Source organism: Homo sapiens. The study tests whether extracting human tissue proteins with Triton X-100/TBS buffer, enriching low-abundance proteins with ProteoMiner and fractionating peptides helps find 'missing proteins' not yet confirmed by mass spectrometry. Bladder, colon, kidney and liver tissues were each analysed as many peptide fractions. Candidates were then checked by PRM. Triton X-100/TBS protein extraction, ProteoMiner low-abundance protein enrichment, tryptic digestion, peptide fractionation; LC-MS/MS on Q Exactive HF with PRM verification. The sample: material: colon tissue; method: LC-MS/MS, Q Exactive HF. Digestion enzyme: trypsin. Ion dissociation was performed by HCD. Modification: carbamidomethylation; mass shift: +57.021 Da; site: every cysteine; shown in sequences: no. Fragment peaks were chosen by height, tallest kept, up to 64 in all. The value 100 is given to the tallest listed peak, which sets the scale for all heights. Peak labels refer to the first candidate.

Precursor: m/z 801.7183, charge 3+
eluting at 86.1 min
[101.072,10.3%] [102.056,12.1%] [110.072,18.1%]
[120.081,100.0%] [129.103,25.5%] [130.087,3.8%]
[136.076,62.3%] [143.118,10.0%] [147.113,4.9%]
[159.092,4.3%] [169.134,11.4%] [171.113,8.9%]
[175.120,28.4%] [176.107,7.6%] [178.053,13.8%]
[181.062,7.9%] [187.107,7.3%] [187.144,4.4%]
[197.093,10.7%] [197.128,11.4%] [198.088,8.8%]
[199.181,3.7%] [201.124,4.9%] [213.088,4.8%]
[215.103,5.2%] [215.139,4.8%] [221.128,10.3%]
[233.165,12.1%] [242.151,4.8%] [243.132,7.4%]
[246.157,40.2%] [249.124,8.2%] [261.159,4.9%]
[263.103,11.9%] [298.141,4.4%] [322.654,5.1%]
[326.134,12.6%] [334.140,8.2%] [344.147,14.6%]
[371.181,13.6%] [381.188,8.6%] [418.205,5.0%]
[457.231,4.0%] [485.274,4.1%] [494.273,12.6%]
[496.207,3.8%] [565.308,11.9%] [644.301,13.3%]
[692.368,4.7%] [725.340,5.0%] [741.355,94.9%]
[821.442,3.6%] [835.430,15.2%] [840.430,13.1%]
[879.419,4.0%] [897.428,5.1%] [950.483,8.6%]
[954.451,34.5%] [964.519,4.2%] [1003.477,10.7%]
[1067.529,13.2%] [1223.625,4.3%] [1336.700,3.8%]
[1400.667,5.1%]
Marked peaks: 102.056 -> imm. E, 110.072 -> imm. H, 120.081 -> imm. F, 136.076 -> imm. Y, 143.118 -> int GI-28, 169.134 -> int VP-28, 171.113 -> int GI, 175.120 -> y1, 197.128 -> int VP, 233.165 -> int IF-28, 242.151 -> int AGI, 246.157 -> y2, 261.159 -> int IF, 263.103 -> int FD, 322.654 -> y6^2, 334.140 -> int FDA, 371.181 -> y7^2, 381.188 -> b3, 418.205 -> y4, 494.273 -> b4, 496.207 -> int PPEGD, 565.308 -> b5, 644.301 -> y6, 725.340 -> b6, 741.355 -> y7, 840.430 -> y8, 879.419 -> b8-18, 897.428 -> b8, 954.451 -> b9, 1003.477 -> y9, 1067.529 -> b10, 1400.667 -> b13
Top candidate: (carb)-SIHLACTAGIFDAYVPPEGDAR
Chance of being right: 99%
Close rivals: none
Bonds covered: 14 of 21
From protein: Large ribosomal subunit protein mL45 (MRPL45, Q9BRJ2)
Location: 75-96
Stretches of unproven order: S1-H3, T7-A8, F11-A13, P17-E18, G19-D20